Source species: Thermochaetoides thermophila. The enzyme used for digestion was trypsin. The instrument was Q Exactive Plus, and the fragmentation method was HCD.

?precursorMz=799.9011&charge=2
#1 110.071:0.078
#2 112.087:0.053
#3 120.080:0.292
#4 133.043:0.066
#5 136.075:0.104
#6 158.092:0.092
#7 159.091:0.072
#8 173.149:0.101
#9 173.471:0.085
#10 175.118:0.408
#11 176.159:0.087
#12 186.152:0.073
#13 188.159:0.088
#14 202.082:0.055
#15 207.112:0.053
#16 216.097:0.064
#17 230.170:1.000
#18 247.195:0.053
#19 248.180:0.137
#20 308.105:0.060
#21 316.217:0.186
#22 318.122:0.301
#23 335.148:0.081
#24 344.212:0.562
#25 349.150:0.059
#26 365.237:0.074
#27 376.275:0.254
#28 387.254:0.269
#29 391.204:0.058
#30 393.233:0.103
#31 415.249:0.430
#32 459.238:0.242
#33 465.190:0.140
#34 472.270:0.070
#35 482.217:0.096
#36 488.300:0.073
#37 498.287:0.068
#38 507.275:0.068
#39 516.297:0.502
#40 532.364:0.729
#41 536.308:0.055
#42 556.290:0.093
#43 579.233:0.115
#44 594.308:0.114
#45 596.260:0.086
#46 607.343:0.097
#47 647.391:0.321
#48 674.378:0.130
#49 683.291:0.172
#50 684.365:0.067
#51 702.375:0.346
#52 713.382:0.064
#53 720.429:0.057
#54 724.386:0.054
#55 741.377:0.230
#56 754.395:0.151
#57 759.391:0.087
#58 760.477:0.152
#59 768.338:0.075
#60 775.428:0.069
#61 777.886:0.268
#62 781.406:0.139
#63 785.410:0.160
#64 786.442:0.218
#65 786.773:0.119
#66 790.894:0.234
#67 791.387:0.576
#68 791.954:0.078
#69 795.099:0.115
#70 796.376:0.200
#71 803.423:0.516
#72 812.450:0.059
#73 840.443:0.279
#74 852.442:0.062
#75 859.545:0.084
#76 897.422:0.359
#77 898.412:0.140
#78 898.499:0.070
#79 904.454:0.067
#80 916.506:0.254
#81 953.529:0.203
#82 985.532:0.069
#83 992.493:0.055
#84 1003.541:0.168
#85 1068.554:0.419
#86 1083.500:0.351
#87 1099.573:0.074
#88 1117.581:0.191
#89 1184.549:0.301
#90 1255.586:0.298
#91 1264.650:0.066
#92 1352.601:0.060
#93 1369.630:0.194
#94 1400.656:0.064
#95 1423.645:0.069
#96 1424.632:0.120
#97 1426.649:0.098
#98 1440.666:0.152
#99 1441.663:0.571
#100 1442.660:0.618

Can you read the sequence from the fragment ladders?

The uncharged mass of the precursor at m/z 799.9011 (2+) is 1597.788 Da.

y series, read from the C-terminus, beginning at water plus a proton (19.018):
y1 175.118: +156.100 = R
y2 335.148: +160.030 = C(+57.02)
y3 482.217: +147.069 = F
y4 596.260: +114.043 = N
y5 683.291: +87.031 = S
y6 796.376: +113.085 = L/I
y7 897.422: +101.046 = T
y8 1083.500: +186.078 = W
y9 1184.549: +101.049 = T
y10 1255.586: +71.037 = A
The whole peptide (MH+) lies 343.21 above the last y ion, matching N with the terminal +229.16

Here is the b series, read from the N-terminus and starting from a proton (1.007):
b1 344.212: +343.205 = N with the terminal +229.16
b2 415.249: +71.037 = A
b3 516.297: +101.048 = T
b4 702.375: +186.078 = W
b5 803.423: +101.048 = T
b6 916.506: +113.083 = L/I
b7 1003.541: +87.035 = S
b8 1117.581: +114.040 = N
b9 1264.650: +147.069 = F
Subtract the last b ion from the whole peptide (MH+, less water): 316.13 = tentatively C(+57.02) + R, order unknown

The matching sequence is (+229.16)-NATWTLSNFC(+57.02)R, which has a calculated mass of 1597.787 Da. The masses do not tell L from I, so that choice is not read from the ladders.

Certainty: 99%
Peak annotations: 112.087 [Imm-R-NH3], 120.080 [Imm-F], 133.043 [Imm-C(cam)], 158.092 [y1-NH3], 159.091 [Imm-W], 175.118 [y1], 202.082 [int SN], 230.170 [whole tag], 308.105 [int FC(+57.02)], 316.217 [a1], 318.122 [y2-NH3], 335.148 [y2], 344.212 [b1], 349.150 [int SNF], 387.254 [a2], 415.249 [b2], 465.190 [y3-NH3], 482.217 [y3], 488.300 [a3], 498.287 [b3-H2O], 516.297 [b3], 579.233 [y4-NH3], 596.260 [y4], 674.378 [a4], 683.291 [y5], 684.365 [b4-H2O], 702.375 [b4], 775.428 [a5], 785.410 [b5-H2O], 790.894 [prec-H2O^2], 791.387 [prec-NH3^2], 796.376 [y6], 803.423 [b5], 897.422 [y7], 898.499 [b6-H2O], 916.506 [b6], 985.532 [b7-H2O], 1003.541 [b7], 1083.500 [y8], 1099.573 [b8-H2O], 1117.581 [b8], 1184.549 [y9], 1255.586 [y10], 1264.650 [b9]